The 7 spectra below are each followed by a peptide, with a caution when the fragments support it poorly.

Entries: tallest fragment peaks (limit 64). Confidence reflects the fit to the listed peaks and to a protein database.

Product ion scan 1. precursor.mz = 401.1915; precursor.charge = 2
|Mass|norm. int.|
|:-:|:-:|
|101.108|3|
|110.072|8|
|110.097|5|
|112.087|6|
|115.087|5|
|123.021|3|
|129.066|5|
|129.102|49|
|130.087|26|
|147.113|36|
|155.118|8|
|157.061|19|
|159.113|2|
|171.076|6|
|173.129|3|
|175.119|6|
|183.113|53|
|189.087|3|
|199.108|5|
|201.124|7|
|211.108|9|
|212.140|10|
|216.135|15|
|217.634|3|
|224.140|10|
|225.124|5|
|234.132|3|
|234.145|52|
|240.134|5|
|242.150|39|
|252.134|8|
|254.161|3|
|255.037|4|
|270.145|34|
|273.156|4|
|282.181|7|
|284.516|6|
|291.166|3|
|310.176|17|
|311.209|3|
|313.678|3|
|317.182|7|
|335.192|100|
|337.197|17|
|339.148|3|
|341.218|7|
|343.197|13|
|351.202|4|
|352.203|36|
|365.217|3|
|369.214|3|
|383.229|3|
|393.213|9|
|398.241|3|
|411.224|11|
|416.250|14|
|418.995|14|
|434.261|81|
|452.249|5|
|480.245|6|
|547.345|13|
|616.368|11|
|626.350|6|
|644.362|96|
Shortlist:
1. SS[+79.9663]LVTSK, probability 80%
2. S[+79.9663]SLVTSK, probability 20%
These differ only in where the modification sits.
Taxon: Homo sapiens
Peak annotations (best match):
m/z 101.11: Imm-K
m/z 129.10: y1-H2O
m/z 130.09: y1-NH3
m/z 147.11: y1
m/z 157.06: b2-H3PO4
m/z 171.08: internal TS-H2O
m/z 173.13: internal VT-CO
m/z 183.11: internal VT-H2O
m/z 189.09: internal TS
m/z 201.12: internal VT
m/z 216.14: y2-H2O
m/z 217.63: y4 2+
m/z 234.15: y2
m/z 255.04: b2
m/z 270.15: b3-H3PO4
m/z 317.18: y3-H2O
m/z 335.19: y3
m/z 352.20: parent-H3PO4 2+
m/z 369.21: b4-H3PO4
m/z 416.25: y4-H2O
m/z 434.26: y4
m/z 547.35: y5
m/z 616.37: y6-H3PO4

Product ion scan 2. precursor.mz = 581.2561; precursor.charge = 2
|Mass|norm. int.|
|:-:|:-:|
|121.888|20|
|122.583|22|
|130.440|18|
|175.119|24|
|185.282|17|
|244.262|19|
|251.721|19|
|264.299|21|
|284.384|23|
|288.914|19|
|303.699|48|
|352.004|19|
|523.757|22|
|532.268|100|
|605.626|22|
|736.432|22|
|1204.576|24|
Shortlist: no confident match

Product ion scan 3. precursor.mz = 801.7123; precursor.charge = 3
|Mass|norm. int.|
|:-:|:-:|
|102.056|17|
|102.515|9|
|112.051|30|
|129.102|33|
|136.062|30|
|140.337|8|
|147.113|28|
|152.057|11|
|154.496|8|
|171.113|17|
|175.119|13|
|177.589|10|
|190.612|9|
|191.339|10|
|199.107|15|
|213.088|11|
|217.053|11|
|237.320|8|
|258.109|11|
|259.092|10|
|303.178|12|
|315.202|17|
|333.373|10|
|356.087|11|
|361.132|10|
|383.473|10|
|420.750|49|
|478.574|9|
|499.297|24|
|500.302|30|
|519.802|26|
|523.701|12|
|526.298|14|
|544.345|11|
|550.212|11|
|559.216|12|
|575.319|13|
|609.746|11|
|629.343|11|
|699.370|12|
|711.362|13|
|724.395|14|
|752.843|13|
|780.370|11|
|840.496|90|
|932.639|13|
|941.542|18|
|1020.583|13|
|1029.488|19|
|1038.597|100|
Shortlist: unknown

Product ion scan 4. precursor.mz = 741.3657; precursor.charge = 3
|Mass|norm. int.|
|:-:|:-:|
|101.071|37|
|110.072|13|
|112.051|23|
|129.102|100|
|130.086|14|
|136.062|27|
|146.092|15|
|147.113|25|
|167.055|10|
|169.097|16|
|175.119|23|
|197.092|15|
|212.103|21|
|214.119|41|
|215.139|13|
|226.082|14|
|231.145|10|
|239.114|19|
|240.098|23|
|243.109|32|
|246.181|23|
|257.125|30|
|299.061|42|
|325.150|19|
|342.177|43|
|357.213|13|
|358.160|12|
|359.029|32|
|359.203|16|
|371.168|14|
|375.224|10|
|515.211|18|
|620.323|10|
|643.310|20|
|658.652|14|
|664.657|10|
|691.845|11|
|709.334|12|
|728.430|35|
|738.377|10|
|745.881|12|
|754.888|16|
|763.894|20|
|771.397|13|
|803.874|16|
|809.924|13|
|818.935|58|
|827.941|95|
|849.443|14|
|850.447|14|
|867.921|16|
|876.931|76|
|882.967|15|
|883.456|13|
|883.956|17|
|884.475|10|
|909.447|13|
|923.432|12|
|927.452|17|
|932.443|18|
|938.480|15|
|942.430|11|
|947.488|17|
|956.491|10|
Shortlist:
1. VNQQPNTSDKKSS[+79.9663]PQKEVK, probability 75%
2. VNQQPNTSDKKS[+79.9663]SPQKEVK, probability 20%
These differ only in where the modification sits.
Taxon: Homo sapiens
Peak annotations (best match):
m/z 101.07: Imm-Q
m/z 129.10: y1-H2O
m/z 130.09: y1-NH3
m/z 147.11: y1
m/z 197.09: b2-NH3
m/z 214.12: b2
m/z 246.18: y2
m/z 325.15: b3-NH3
m/z 342.18: b3
m/z 357.21: y3-H2O
m/z 371.17: internal NQQ
m/z 375.22: y3
m/z 515.21: internal PNTSD
m/z 643.31: internal PNTSDK
m/z 728.43: y6
m/z 827.94: y15-H3PO4 2+
m/z 867.92: y15-H2O 2+
m/z 876.93: y15 2+
m/z 932.44: y16-NH3 2+

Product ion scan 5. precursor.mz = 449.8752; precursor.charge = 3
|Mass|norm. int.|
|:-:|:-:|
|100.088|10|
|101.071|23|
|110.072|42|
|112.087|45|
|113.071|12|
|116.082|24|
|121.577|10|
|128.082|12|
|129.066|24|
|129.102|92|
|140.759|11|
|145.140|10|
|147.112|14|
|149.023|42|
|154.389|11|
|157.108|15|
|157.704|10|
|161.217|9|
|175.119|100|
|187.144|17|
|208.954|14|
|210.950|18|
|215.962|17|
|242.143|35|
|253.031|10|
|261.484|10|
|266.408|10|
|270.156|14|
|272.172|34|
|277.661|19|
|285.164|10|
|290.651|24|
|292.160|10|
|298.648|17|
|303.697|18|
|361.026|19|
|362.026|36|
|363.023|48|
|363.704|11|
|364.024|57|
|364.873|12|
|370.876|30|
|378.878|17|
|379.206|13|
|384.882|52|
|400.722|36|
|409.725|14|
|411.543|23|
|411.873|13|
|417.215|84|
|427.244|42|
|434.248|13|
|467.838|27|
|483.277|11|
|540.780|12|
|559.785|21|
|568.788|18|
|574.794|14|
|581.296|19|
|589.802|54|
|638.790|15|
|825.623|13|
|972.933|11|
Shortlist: unassigned

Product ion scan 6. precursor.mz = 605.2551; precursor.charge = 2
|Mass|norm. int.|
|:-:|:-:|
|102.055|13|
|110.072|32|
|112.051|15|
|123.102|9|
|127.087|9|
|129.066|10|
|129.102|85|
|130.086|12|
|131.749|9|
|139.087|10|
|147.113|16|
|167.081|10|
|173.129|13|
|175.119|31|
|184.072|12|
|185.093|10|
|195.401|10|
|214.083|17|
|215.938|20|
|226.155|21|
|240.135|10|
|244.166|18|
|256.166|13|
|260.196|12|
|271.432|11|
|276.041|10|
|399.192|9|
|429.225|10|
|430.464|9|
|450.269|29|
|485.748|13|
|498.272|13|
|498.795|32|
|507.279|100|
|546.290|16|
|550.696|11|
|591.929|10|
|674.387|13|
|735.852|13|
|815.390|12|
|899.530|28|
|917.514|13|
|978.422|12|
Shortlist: none found

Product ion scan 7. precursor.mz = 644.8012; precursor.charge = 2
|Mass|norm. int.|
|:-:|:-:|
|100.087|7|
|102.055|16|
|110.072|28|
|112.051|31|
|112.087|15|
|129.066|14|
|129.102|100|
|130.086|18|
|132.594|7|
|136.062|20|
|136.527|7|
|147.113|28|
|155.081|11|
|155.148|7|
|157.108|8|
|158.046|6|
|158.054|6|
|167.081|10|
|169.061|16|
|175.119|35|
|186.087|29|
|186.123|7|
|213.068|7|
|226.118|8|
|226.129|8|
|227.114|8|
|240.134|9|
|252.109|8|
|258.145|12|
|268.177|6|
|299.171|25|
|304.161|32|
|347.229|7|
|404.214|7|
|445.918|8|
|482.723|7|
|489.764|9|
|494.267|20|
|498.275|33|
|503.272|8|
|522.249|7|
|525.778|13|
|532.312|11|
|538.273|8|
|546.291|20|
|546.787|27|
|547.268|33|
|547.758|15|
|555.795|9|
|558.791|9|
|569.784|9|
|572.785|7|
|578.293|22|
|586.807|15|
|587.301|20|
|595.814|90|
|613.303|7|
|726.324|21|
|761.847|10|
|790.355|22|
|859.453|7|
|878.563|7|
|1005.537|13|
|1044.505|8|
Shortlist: unknown

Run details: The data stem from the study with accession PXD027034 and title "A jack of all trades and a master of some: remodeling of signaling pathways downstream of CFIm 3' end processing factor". Biological source: Homo sapiens. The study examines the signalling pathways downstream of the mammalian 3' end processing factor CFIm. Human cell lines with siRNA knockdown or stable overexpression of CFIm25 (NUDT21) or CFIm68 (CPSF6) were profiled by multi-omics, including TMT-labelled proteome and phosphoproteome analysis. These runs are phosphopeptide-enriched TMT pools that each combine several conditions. Instrument: Q Exactive HF.